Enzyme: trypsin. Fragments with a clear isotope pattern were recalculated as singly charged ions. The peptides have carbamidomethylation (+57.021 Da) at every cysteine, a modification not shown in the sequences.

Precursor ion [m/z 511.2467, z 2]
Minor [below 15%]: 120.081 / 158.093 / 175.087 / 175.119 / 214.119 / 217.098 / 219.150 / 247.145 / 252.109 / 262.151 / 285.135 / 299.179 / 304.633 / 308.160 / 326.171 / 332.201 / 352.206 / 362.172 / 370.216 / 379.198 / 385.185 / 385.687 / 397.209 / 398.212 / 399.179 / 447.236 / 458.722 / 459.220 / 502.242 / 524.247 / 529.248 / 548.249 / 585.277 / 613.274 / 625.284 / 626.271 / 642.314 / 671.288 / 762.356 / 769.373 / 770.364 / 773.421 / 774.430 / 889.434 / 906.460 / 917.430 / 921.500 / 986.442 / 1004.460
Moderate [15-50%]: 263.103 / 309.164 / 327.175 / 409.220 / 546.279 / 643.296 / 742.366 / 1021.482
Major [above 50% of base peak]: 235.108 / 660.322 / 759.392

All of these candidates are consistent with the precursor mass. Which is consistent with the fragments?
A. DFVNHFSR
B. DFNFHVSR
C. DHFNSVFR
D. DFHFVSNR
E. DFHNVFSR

A = DFVNHFSR. The matched b and y ions number 10 for A, 5 for B, 2 for C, 4 for D and 7 for E.

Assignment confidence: 99%
Fragment assignments: 175.119 -> y1, 262.151 -> y2, 409.220 -> y3, 546.279 -> y4, 660.322 -> y5, 759.392 -> y6, 906.460 -> y7, 263.103 -> b2, 362.172 -> b3, 613.274 -> b5, 158.093 -> y1-NH3, 529.248 -> y4-NH3, 642.314 -> y5-H2O, 643.296 -> y5-NH3, 742.366 -> y6-NH3, 889.434 -> y7-NH3, 235.108 -> a2, 585.277 -> a5, 502.242 -> p-H2O²⁺, 1021.482 -> p, 214.119 -> internal-VN, 219.150 -> internal-FV-CO, 247.145 -> internal-FV, 252.109 -> internal-NH, 285.135 -> internal-HF, 399.179 -> internal-NHF, 120.081 -> Imm-F